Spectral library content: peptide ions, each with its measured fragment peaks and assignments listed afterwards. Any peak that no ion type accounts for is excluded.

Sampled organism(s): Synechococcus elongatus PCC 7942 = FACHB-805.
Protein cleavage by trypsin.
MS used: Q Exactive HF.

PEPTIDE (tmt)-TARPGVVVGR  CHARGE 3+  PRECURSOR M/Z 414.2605
{112.087, 33}(immonium R-NH3) {157.109, 9}(y1-H2O) {158.092, 37}(y1-NH3) {175.119, 100}(y1) {215.114, 9}(y2-NH3)
{230.170, 25}(intact tag) {430.278, 19}(y4) {455.786, 13}(b7 2+) {541.330, 15}(b3-NH3) {586.368, 9}(y6)
{683.419, 23}(y7) {695.403, 9}(b5-NH3)
Confidence in the match: confident, 99%

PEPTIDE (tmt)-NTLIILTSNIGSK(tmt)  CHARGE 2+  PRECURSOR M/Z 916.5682
{230.170, 100}(intact tag) {316.218, 4}(a1) {344.213, 13}(b1) {376.276, 36}(y1) {417.266, 6}(a2)
{445.261, 17}(b2) {463.308, 6}(y2) {520.330, 16}(y3) {530.350, 6}(a3) {558.345, 28}(b3)
{633.413, 5}(y4) {643.434, 3}(a4) {671.429, 26}(b4) {747.456, 4}(y5) {784.513, 12}(b5)
{834.489, 7}(y6) {897.597, 6}(b6) {935.536, 8}(y7) {1048.621, 8}(y8) {1161.704, 7}(y9)
Confidence in the match: confident, 99%

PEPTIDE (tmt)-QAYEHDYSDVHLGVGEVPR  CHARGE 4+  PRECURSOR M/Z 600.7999
{110.072, 100}(immonium H) {112.087, 5}(immonium R-NH3) {136.076, 17}(immonium Y) {158.093, 7}(y1-NH3) {175.119, 26}(y1)
{187.071, 3}(internal GE) {223.156, 4}(internal HL-CO) {230.170, 27}(intact tag) {237.135, 5}(internal VH) {251.103, 5}(internal YS)
{251.150, 4}(internal HL) {253.093, 4}(internal HD) {255.145, 17}(y2-NH3) {272.172, 8}(y2) {279.098, 3}(internal DY)
{343.162, 2}(internal GVGE) {358.229, 7}(b1) {371.240, 6}(y3) {429.266, 10}(b2) {429.719, 9}(b5 2+)
{487.233, 26}(b6 2+) {557.304, 10}(y5) {564.337, 3}(a3) {568.764, 7}(b7 2+) {592.327, 9}(b3)
{603.277, 3}(b8-H2O 2+) {612.279, 3}(b8 2+) {656.373, 4}(y6) {660.788, 7}(b9-H2O 2+) {669.794, 30}(b9 2+)
{693.378, 5}(a4) {713.394, 29}(y7) {719.328, 3}(b10 2+) {721.372, 19}(b4) {826.478, 14}(y8)
Confidence in the match: confident, 99%

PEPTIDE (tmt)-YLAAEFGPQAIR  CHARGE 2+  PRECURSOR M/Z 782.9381
{112.087, 5}(immonium R-NH3) {120.081, 20}(immonium F) {136.076, 9}(immonium Y) {155.082, 7}(internal GP) {157.134, 5}(internal LA-CO)
{158.093, 10}(y1-NH3) {175.119, 42}(y1) {185.129, 4}(internal LA) {226.119, 18}(internal PQ) {230.170, 100}(intact tag)
{271.176, 4}(y2-NH3) {283.140, 10}(internal GPQ) {297.156, 10}(internal PQA) {354.177, 5}(internal GPQA) {359.240, 4}(y3)
{365.239, 24}(a1) {393.234, 40}(b1) {478.323, 6}(a2) {506.318, 19}(b2) {567.324, 5}(y5-NH3)
{577.355, 18}(b3) {584.352, 4}(y5) {624.347, 5}(y6-NH3) {641.374, 6}(y6) {648.392, 13}(b4)
{777.435, 24}(b5) {788.442, 14}(y7) {924.504, 7}(b6) {981.525, 13}(b7) {988.522, 8}(y9)
{1059.559, 10}(y10) {1060.562, 11}(b8-H2O) {1172.642, 10}(y11) {1173.646, 14}(y11 isotope)
Confidence in the match: confident, 99%